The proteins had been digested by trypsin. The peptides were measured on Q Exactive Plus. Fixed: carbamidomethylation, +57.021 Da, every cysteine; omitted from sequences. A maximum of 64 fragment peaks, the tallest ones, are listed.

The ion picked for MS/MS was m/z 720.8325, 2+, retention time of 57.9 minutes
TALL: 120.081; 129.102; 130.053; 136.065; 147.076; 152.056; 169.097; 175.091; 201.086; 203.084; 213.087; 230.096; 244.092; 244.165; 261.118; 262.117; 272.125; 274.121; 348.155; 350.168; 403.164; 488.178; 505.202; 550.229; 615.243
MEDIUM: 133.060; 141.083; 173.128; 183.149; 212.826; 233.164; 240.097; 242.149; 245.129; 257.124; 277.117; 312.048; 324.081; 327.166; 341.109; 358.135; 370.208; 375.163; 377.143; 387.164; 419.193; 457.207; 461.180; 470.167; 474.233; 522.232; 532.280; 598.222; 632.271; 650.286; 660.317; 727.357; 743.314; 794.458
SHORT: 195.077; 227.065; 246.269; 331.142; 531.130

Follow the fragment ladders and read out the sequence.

The neutral mass is 1439.650 Da for the 2+ precursor at m/z 720.8325.

y ladder (C-terminus first), start = water + proton (19.018):
y1 147.076: +128.058 = Q
y2 261.118: +114.042 = N
y3 375.163: +114.045 = N
y4 522.232: +147.069 = F
y5 650.286: +128.054 = Q
From the last y ion up to MH+: 790.37 = an unresolved gap

b series, N-terminal end first, starting from the mass of a proton (1.007):
b2 203.084: +202.077 = a mass that would fit A + M, or D + S, or T + T
b3 274.121: +71.037 = A
b4 403.164: +129.043 = E
b5 550.229: +147.065 = F

Given the precursor mass, the b ion at 550.229 and the y ion at 650.286 break bonds that are 241.15 apart: a mass that would fit L/I + Q

Partial sequence: (202.077 Da)AEF(241.15 Da)QFNNQ.

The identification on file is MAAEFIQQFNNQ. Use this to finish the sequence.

The gap of 202.077 is MA, calculated 202.078.
The gap of 241.15 is IQ, calculated 241.143.
Total: 1439.650 Da calculated, 1439.650 Da from the precursor.

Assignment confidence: 0.99
Interpreted peaks: 147.076 y1, 261.118 y2, 375.163 y3, 522.232 y4, 650.286 y5, 203.084 b2, 274.121 b3, 403.164 b4, 550.229 b5, 244.092 y2-NH3, 358.135 y3-NH3, 505.202 y4-NH3, 175.091 a2, 272.125 internal-AAE, 348.155 internal-AEF, 370.208 internal-IQQ, 419.193 internal-AAEF, 120.081 F immonium